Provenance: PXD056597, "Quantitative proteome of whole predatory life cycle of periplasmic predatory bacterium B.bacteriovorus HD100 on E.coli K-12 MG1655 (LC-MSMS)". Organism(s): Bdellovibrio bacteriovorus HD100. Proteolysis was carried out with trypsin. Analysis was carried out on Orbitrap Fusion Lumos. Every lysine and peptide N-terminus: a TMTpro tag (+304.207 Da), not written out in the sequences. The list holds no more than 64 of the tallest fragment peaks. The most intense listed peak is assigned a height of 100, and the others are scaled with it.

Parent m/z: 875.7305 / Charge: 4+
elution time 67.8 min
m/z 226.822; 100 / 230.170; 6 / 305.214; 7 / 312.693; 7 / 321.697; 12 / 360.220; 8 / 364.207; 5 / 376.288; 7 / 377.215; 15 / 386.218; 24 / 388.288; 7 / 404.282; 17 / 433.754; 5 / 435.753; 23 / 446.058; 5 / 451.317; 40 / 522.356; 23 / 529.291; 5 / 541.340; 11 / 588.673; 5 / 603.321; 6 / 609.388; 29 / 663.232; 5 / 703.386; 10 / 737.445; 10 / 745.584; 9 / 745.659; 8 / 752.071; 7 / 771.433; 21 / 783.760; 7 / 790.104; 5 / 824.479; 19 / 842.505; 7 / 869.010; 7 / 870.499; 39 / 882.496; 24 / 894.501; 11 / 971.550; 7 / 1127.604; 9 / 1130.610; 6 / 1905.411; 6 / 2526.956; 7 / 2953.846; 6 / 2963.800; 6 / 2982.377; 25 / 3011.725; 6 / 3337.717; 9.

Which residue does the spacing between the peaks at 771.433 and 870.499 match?
A gap of 99.066 fits valine (V), residue mass 99.068.

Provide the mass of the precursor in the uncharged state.
M = (m/z − 1.00728) × 4 = 3498.893 Da.

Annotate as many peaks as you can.
305.214 (intact tag), 312.693 (b3-H2O++), 321.697 (b3++), 360.220 (y4-H2O++), 376.288 (a1+), 377.215 (b4-H2O++), 386.218 (b4++), 404.282 (b1+), 435.753 (b5++), 451.317 (y1+), 522.356 (y2+), 541.340 (b2+), 588.673 (b11+++), 609.388 (y3+), 737.445 (y4+), 771.433 (b4+), 824.479 (y5+), 842.505 (a5+), 870.499 (b5+), 882.496 (b11++), 894.501 (internal PYGSGK), 971.550 (y6+), 1130.610 (b7+)

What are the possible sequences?
VHTEVPYGSGKPYTQLYFSQSAK (confidence 99%)

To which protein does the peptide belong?
Uncharacterized protein (Bd1089, Q6MNY5), residues 93 to 115.

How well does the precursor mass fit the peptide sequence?
The calculated m/z comes out at 875.7315, for an error of -1.1 ppm.

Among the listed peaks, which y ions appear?
y1, y2, y3, y4, y5 and y6.